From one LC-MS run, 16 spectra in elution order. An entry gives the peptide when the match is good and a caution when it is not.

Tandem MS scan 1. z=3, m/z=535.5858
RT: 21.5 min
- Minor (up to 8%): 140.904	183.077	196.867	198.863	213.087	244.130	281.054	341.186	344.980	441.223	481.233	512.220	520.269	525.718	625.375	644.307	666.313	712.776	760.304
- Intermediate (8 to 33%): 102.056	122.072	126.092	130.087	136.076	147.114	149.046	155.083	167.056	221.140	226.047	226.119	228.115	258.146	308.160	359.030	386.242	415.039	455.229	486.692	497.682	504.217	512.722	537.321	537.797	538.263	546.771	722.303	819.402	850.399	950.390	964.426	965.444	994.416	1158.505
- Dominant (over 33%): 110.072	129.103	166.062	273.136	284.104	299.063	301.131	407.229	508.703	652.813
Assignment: YHPDKNPSPEAAEK and a sodium ion in place of a proton (+21.982 Da), position not fixed by the fragments
Chance of being right: 40%
Alternative assignments: anything else, 60%
Explained peaks: 301.131 is b2+ | 110.072 is imm H | 129.103 is y1-H2O+ | 652.813 is y12++ | 273.136 is a2+ | 147.114 is y1+ | 850.399 is y8+ | 130.087 is y1-NH3+ | 136.076 is imm Y | 538.263 is y10-NH3++ | 102.056 is imm E | 455.229 is int PDKN | 546.771 is y10++ | 644.307 is y12-NH3++ | 481.233 is y13+++ | 666.313 is y6+ | 341.186 is int PDK

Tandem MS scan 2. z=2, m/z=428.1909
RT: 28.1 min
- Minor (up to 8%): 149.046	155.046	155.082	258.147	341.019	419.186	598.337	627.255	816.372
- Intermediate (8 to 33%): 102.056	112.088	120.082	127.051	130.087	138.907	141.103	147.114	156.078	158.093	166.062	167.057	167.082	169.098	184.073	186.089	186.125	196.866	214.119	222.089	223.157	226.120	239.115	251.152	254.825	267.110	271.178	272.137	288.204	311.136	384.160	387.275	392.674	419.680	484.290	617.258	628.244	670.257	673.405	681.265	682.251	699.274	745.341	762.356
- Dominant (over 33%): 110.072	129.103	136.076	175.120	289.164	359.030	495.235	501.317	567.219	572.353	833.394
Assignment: APGFGDNR with a sodium ion in place of a proton (+21.982 Da) (unlocalised)
Chance of being right: 90%
Source protein: Heat shock protein 60, mitochondrial (HSP60, O74261)
Explained peaks: 289.164 is y2+ | 175.120 is y1+ | 567.219 is b6+ | 272.137 is y2-NH3+ | 392.674 is y7++ | 112.088 is imm R-NH3 | 419.680 is precursor-NH3++ | 141.103 is a2+ | 384.160 is y7-NH3++ | 120.082 is imm F | 670.257 is y6-NH3+ | 681.265 is b7+ | 169.098 is b2+ | 226.120 is b3+ | 158.093 is y1-NH3+ | 419.186 is precursor-H2O++

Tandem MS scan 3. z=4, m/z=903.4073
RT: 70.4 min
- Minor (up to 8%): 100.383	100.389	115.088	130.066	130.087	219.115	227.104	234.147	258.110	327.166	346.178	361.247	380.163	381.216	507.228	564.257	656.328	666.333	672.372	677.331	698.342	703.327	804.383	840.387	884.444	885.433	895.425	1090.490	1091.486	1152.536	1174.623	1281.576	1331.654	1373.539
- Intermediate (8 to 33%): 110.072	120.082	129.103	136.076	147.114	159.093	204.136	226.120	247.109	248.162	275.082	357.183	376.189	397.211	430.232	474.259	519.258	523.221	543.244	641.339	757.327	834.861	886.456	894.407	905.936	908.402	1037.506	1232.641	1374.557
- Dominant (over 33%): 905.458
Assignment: NC[Carbamidomethyl]FPHHGYIHNYGAFPQTWEDPNQSHPETK via the M+2 peak
Chance of being right: 90%
Theoretical neutral mass: 3607.5752 Da | Intensity explained: 33% | Source protein: Inorganic pyrophosphatase (IPP1, P83777)
Explained peaks: 159.093 is imm W | 136.076 is imm Y | 120.082 is imm F | 1037.506 is y9+ | 519.258 is y9++ | 474.259 is y4+ | 129.103 is y1-H2O+ | 908.402 is b15++ | 834.861 is b14++ | 110.072 is imm H | 147.114 is y1+ | 275.082 is b2+ | 248.162 is y2+ | 327.166 is int PQT | 1152.536 is y10+ | 564.257 is int PNQSH | 1281.576 is y11+ | 130.087 is y1-NH3+

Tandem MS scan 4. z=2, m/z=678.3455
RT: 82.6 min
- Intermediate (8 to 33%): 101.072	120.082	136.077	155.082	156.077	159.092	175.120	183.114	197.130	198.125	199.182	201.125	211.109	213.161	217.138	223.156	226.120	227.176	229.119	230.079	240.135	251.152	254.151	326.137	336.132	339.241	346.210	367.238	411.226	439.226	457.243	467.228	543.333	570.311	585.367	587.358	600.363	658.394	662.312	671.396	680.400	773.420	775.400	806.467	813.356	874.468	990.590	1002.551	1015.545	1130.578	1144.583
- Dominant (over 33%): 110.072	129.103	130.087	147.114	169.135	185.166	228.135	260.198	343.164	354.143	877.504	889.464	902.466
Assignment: TDHISMAGPWLK
Chance of being right: 99%
Theoretical neutral mass: 1354.6704 Da | Precursor error: +4.5 ppm | Intensity explained: 37% | Source protein: Aconitate hydratase, mitochondrial (ACO1, P82611)
Explained peaks: 354.143 is b3+ | 110.072 is imm H | 147.114 is y1+ | 889.464 is y8+ | 129.103 is y1-H2O+ | 130.087 is y1-NH3+ | 260.198 is y2+ | 226.120 is int AGP | 1002.551 is y9+ | 336.132 is b3-H2O+ | 813.356 is b8+ | 467.228 is b4+ | 159.092 is imm W | 671.396 is y6+ | 543.333 is y4+ | 570.311 is y10++

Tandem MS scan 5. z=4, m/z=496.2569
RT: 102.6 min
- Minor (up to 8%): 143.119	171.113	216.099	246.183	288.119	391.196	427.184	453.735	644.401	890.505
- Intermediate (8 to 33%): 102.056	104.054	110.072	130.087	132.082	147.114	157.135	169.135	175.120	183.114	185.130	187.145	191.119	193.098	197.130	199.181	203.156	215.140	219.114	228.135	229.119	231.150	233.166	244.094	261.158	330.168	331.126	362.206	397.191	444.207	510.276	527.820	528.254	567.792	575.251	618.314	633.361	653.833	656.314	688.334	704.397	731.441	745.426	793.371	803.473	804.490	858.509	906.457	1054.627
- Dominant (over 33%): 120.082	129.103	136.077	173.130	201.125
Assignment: AFLNEVATDIIHQHSER via the M+2 peak
Chance of being right: 95%
Theoretical neutral mass: 1978.9861 Da | Intensity explained: 33% | Source protein: AAA family ATPase (GCN20, Q5ABB0)
Explained peaks: 120.082 is imm F | 191.119 is a2+ | 110.072 is imm H | 793.371 is y6+ | 175.120 is y1+ | 653.833 is y11++ | 397.191 is y6++ | 219.114 is b2+ | 102.056 is imm E | 330.168 is int TDI | 656.314 is y5+ | 618.314 is y10++ | 528.254 is y4+ | 567.792 is y9++ | 906.457 is y7+ | 510.276 is y8++ | 288.119 is int ATD | 391.196 is y3+ | 453.735 is y7++

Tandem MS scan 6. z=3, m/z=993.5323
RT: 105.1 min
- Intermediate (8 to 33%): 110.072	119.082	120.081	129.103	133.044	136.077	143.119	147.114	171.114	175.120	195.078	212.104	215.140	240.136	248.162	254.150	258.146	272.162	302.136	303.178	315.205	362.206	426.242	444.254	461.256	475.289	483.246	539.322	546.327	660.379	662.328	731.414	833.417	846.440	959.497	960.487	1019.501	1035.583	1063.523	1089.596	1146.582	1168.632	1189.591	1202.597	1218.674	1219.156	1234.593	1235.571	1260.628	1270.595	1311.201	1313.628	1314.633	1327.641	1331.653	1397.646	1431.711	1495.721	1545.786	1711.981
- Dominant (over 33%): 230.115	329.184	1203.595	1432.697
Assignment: GLSVDAVSAANSGHPGAPLGLAPAAHVVWQK via the M+1 peak
Chance of being right: 90%
Theoretical neutral mass: 2976.5570 Da | Intensity explained: 20%
Explained peaks: 143.119 is a2+ | 110.072 is imm H | 1035.583 is y9+ | 171.114 is b2+ | 258.146 is b3+ | 1168.632 is y24++ | 240.136 is b3-H2O+ | 129.103 is y1-H2O+ | 1711.981 is y17+ | 147.114 is y1+ | 1311.201 is y27++ | 461.256 is y3+ | 1089.596 is y22++

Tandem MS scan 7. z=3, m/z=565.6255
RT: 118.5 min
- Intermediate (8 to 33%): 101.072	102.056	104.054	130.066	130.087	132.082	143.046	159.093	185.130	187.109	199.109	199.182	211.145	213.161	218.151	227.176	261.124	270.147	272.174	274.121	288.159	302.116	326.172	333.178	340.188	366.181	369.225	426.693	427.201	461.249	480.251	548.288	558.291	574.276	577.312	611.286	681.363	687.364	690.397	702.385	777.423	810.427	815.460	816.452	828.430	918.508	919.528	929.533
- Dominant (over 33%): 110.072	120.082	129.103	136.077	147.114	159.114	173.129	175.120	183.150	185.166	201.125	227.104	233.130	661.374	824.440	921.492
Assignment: SVTVPELTQQMFDAK via the M+1 peak
Chance of being right: 99%
Theoretical neutral mass: 1692.8393 Da | Intensity explained: 35% | Source protein: Tubulin beta chain (TUB2, P10875)
Explained peaks: 120.082 is imm F | 159.114 is a2+ | 129.103 is y1-H2O+ | 147.114 is y1+ | 201.125 is y2-NH3+ | 218.151 is y2+ | 187.109 is b2+ | 101.072 is imm Q | 270.147 is b3-H2O+ | 130.087 is y1-NH3+ | 326.172 is int VPE | 104.054 is imm M | 340.188 is int PEL | 333.178 is y3+ | 102.056 is imm E | 611.286 is y5+ | 288.159 is b3+ | 480.251 is y4+

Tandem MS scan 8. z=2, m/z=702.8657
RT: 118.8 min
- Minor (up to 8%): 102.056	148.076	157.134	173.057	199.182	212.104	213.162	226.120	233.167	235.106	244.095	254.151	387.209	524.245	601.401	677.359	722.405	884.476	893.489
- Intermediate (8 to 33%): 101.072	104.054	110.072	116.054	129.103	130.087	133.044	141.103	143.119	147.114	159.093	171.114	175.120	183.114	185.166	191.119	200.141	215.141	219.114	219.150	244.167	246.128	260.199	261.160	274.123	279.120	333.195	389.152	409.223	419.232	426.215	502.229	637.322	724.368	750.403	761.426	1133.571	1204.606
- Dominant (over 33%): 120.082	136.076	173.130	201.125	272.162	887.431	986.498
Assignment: SLAFVYSLDYAR
Chance of being right: 99%
Theoretical neutral mass: 1403.7085 Da | Precursor error: +5.9 ppm | Intensity explained: 58% | Source protein: ADP/ATP translocase (PET9, Q5A516)
Explained peaks: 173.130 is a2+ | 201.125 is b2+ | 120.082 is imm F | 887.431 is y7+ | 272.162 is b3+ | 136.076 is imm Y | 986.498 is y8+ | 724.368 is y6+ | 409.223 is y3+ | 175.120 is y1+ | 1133.571 is y9+ | 191.119 is int AF-CO | 219.114 is int AF | 1204.606 is y10+ | 183.114 is b2-H2O+ | 244.167 is a3+ | 419.232 is b4+ | 524.245 is y4+ | 254.151 is b3-H2O+

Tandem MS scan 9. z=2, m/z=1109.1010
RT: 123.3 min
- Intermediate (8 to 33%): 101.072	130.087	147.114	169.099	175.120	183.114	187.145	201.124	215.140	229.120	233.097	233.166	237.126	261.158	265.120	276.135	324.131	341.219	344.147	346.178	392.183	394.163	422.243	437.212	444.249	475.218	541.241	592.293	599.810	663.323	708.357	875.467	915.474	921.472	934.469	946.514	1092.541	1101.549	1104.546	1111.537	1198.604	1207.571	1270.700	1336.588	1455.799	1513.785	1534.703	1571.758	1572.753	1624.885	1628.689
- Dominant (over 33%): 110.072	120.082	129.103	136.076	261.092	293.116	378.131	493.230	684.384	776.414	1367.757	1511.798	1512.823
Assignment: VTYEVIGSPPNIAVPTHFFK via the M+1 peak
Chance of being right: 99%
Theoretical neutral mass: 2215.1677 Da | Intensity explained: 58% | Source protein: Endonuclease (CAALFM_C500280CA, Q5A4X9)
Explained peaks: 776.414 is y6+ | 493.230 is b4+ | 1367.757 is y12+ | 120.082 is imm F | 136.076 is imm Y | 129.103 is y1-H2O+ | 1511.798 is y14+ | 110.072 is imm H | 293.116 is int YE | 684.384 is y12++ | 147.114 is y1+ | 346.178 is b3-H2O+ | 265.120 is int TY | 394.163 is int TYE | 130.087 is y1-NH3+ | 201.124 is b2+ | 392.183 is int YEV | 229.120 is int EV | 875.467 is y7+ | 1624.885 is y15+ | 422.243 is int PPNI | 946.514 is y8+ | 183.114 is b2-H2O+ | 1270.700 is y11+ | 475.218 is b4-H2O+ | 237.126 is int TY-CO | 592.293 is b5+

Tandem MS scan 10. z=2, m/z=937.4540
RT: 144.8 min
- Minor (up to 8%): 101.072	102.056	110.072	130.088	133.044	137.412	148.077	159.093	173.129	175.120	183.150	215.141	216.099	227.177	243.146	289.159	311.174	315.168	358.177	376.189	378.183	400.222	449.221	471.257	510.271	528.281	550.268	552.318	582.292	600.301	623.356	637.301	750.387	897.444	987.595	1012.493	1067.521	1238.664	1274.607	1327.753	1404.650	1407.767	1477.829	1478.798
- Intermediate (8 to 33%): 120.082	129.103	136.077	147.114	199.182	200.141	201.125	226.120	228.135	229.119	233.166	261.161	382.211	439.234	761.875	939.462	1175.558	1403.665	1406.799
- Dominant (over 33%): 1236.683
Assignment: DLNKEVYDFLSTAC[Carbamidomethyl]AK
Chance of being right: 99%
Theoretical neutral mass: 1872.8928 Da | Precursor error: +0.4 ppm | Intensity explained: 37% | Source protein: Aconitate hydratase, mitochondrial (ACO1, P82611)
Explained peaks: 129.103 is y1-H2O+ | 201.125 is a2+ | 120.082 is imm F | 136.077 is imm Y | 147.114 is y1+ | 1175.558 is y10+ | 1403.665 is y12+ | 229.119 is b2+ | 200.141 is y2-H2O+ | 130.088 is y1-NH3+ | 378.183 is y3+ | 637.301 is y6+ | 600.301 is b5+ | 376.189 is int DFL | 315.168 is a3+ | 471.257 is b4+ | 550.268 is y5+ | 1012.493 is y9+ | 133.044 is imm C(cam) | 897.444 is y8+ | 750.387 is y7+ | 582.292 is b5-H2O+ | 102.056 is imm E | 1274.607 is y11+ | 449.221 is y4+

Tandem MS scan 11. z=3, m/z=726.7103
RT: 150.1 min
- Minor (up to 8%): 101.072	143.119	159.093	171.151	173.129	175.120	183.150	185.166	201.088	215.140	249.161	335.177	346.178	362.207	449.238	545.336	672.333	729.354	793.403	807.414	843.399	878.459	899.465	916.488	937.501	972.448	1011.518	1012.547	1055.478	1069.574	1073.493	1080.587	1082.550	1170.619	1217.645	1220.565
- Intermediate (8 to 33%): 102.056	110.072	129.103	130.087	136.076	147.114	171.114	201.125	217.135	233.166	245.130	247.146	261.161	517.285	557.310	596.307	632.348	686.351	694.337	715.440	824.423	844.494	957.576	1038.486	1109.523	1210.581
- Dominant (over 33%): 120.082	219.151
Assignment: EVHWQLPYLPLDPEDIGR via the M+1 peak
Chance of being right: 35%
Alternative assignments: anything else, 65%
Explained peaks: 136.076 is imm Y | 102.056 is a1+ | 686.351 is y6+ | 110.072 is imm H | 201.125 is a2+ | 1011.518 is y9+ | 175.120 is y1+ | 159.093 is imm W | 101.072 is imm Q | 793.403 is b6+

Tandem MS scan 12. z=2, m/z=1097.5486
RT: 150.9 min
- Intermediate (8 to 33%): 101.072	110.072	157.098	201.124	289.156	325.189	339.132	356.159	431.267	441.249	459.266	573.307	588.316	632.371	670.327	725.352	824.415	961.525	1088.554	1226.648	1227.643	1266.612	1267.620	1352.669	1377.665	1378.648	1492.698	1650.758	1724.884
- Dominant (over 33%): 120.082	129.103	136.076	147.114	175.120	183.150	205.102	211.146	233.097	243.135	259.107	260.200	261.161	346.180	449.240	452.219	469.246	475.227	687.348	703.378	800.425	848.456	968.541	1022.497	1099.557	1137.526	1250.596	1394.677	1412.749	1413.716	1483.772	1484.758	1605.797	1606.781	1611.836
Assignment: TMLELLNQLDGFDDRGDIK via the M+1 peak
Chance of being right: 90%
Theoretical neutral mass: 2192.0783 Da | Intensity explained: 34% | Source protein: 26S proteasome regulatory subunit 4 homolog (RPT2, A0A1D8PIV7)
Explained peaks: 346.180 is b3+ | 233.097 is b2+ | 129.103 is y1-H2O+ | 1022.497 is y9+ | 475.227 is b4+ | 120.082 is imm F | 147.114 is y1+ | 205.102 is a2+ | 1250.596 is y11+ | 1605.797 is y14+ | 703.378 is y6+ | 1137.526 is y10+ | 260.200 is y2+ | 1378.648 is y12+ | 1492.698 is y13+ | 588.316 is b5+ | 101.072 is imm Q | 1088.554 is precursor-NH3++

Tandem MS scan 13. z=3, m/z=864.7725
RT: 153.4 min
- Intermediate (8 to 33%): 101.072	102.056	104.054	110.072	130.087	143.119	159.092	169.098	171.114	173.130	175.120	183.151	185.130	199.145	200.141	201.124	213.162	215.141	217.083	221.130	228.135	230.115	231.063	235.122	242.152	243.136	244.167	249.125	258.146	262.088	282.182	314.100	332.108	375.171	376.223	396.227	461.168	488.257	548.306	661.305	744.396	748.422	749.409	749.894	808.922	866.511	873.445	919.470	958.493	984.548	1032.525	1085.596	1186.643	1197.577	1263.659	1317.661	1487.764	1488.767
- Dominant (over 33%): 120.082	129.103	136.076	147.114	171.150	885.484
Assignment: VVN[Deamidated]DTFGIEEGLMTTVHSITATQK
Chance of being right: 75%
Alternative assignments: anything else, 25%
Explained peaks: 171.150 is a2+ | 120.082 is imm F | 129.103 is y1-H2O+ | 147.114 is y1+ | 885.484 is y8+ | 110.072 is imm H | 199.145 is b2+ | 221.130 is int TF-CO | 101.072 is imm Q | 332.108 is int N[Deamidated]DT | 130.087 is y1-NH3+ | 314.100 is int N[Deamidated]DT-H2O | 143.119 is int GI-CO | 1317.661 is y12+ | 958.493 is y18++ | 1197.577 is y22++ | 1186.643 is y11+ | 249.125 is int TF | 215.141 is int IT | 748.422 is y7+ | 231.063 is int N[Deamidated]D | 258.146 is y2-NH3+ | 201.124 is int TV | 102.056 is imm E | 744.396 is y14++ | 984.548 is y9+ | 217.083 is int DT | 104.054 is imm M | 808.922 is y15++ | 171.114 is int GI | 243.136 is int IE | 230.115 is int TQ | 173.130 is int TV-CO | 873.445 is y16++ | 376.223 is y3+ | 548.306 is y5+ | 1085.596 is y10+

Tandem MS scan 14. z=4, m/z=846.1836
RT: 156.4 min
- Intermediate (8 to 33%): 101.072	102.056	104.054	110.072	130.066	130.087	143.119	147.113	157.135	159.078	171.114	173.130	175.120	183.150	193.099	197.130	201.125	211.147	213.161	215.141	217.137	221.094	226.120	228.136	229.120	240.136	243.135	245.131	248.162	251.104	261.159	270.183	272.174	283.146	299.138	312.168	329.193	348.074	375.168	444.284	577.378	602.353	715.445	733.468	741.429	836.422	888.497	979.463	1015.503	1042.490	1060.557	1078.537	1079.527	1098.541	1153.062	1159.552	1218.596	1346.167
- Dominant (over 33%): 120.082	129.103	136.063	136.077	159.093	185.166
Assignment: LVGYVSAGTVEYLYSHAEDKFYFLELNPR via the M+1 peak
Chance of being right: 90%
Theoretical neutral mass: 3379.6765 Da | Intensity explained: 31% | Source protein: Acetyl-CoA carboxylase (ACC1, A0A1D8PRR7)
Explained peaks: 120.082 is imm F | 136.077 is imm Y | 185.166 is a2+ | 110.072 is imm H | 213.161 is b2+ | 102.056 is imm E | 270.183 is b3+ | 272.174 is y2+ | 888.497 is y7+ | 741.429 is y6+ | 175.120 is y1+ | 1346.167 is y22++

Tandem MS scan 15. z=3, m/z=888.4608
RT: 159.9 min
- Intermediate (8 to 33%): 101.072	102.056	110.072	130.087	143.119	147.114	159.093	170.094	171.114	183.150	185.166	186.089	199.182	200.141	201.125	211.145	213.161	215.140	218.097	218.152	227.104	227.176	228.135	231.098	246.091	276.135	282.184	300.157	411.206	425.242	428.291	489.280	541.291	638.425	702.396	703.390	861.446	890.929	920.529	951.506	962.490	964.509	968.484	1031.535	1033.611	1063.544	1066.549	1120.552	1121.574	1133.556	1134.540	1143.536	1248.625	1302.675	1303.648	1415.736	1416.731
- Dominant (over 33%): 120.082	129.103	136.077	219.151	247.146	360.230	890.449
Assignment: SPEHLIQYLFAELGTTGSIDGEKR via the M+2 peak
Chance of being right: 85%
Alternative assignments: anything else, 15%
Theoretical neutral mass: 2660.3446 Da | Intensity explained: 30% | Source protein: Translation initiation factor eIF2 subunit beta (SUI3, A0A1D8PRJ6)
Explained peaks: 120.082 is imm F | 136.077 is imm Y | 110.072 is imm H | 1120.552 is y11+ | 102.056 is imm E | 101.072 is imm Q | 300.157 is int ELG | 489.280 is y4+ | 861.446 is y8+ | 541.291 is b9++ | 968.484 is b8+ | 1063.544 is y10+ | 1416.731 is y14-H2O+ 13C | 962.490 is y9+ | 1415.736 is y14-H2O+

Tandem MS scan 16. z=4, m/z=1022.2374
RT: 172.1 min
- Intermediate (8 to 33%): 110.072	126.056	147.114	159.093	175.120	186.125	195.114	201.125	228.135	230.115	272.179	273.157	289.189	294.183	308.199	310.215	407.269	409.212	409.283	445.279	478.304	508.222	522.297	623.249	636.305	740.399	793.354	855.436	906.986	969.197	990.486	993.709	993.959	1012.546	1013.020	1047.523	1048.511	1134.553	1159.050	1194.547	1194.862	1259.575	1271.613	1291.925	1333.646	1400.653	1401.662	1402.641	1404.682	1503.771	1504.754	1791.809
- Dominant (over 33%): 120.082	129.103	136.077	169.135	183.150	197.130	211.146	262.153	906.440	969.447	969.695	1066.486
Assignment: LPPPVLAFDDMSFSYSGKPEDNLYEHLDIGIDMDSR via the M+2 peak
Chance of being right: 90%
Theoretical neutral mass: 4082.8918 Da | Intensity explained: 67% | Source protein: ATP-binding cassette family ATPase (KRE30, Q5A2T2)
Explained peaks: 262.153 is y2+ | 183.150 is a2+ | 120.082 is imm F | 211.146 is b2+ | 197.130 is int PV | 969.695 is y34++++ 13C2 | 136.077 is imm Y | 969.447 is y34++++ 13C | 906.440 is y8+ | 169.135 is int PV-CO | 1066.486 is y18++ | 793.354 is y7+ | 110.072 is imm H | 1291.925 is y34+++ | 310.215 is int PVL | 1134.553 is y10+ | 508.222 is y4+ | 294.183 is int PPV | 186.125 is int GK | 1271.613 is y11+ | 1333.646 is b24-H2O++ | 636.305 is y11++ | 407.269 is int PPVL | 1401.662 is y12+ 13C | 195.114 is int PP | 623.249 is y5+ | 1159.050 is y20++ | 273.157 is int SGK | 175.120 is y1+ | 969.197 is y34++++ | 308.199 is b3+ | 478.304 is int PPVLA | 228.135 is int NL | 1259.575 is y33+++ | 1400.653 is y12+

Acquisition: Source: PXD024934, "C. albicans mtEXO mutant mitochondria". In terms of species, the sample is from Candida albicans. Isolated mitochondria; filter-aided sample preparation with trypsin digestion on 30 kDa spin filters; LC-MS/MS on an LTQ Orbitrap Elite. Conditions of this sample: material: isolated mitochondria; extract: FASP trypsin digest. Peptides were produced with trypsin as the protease. MS instrument: LTQ Orbitrap Elite | fragmentation: HCD.